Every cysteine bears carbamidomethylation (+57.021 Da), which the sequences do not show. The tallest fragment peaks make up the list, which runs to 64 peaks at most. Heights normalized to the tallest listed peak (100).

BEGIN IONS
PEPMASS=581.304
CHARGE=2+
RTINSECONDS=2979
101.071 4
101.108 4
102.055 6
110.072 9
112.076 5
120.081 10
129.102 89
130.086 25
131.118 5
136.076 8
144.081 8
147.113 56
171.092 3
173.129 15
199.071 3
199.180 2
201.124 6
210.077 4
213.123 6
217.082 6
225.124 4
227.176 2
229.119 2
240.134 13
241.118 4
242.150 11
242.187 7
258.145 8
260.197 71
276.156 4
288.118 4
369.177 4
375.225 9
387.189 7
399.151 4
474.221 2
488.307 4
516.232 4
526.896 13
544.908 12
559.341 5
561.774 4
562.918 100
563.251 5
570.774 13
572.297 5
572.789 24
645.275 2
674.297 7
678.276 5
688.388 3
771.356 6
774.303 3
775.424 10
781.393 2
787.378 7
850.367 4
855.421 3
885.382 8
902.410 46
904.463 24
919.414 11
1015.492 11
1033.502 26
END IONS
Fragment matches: 147.113 y1, 260.197 y2, 375.225 y3, 488.307 y4, 559.341 y5, 688.388 y6, 775.424 y7, 904.463 y8, 1033.502 y9, 258.145 b2, 387.189 b3, 474.221 b4, 674.297 b6, 787.378 b7, 902.410 b8, 1015.492 b9, 129.102 y1-H2O, 130.086 y1-NH3, 242.187 y2-H2O, 240.134 b2-H2O, 241.118 b2-NH3, 369.177 b3-H2O, 885.382 b8-NH3, 101.108 a1, 572.297 prec-H2O++, 572.789 prec-NH3++, 199.071 int. ES-H2O, 201.124 int. LD-CO, 217.082 int. ES, 229.119 int. LD, 288.118 int. SEA, 102.055 immonium E
Best match: KEESEALDIK [0.99]
Modified residues: none; Elemental formula: C49H84N12O20; Cleavages seen: 9 of 9; Source protein: Tensin-4 (TNS4, Q8IZW8); Residues: 140-149; Taxon: Homo sapiens; Residues whose order the peaks leave open: none

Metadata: The sample is from Homo sapiens. Sample conditions: material: colorectal tissue, microdissected cells (FFPE); clinical group: adenoma. The peptides come from proteins digested with trypsin. These are HCD spectra.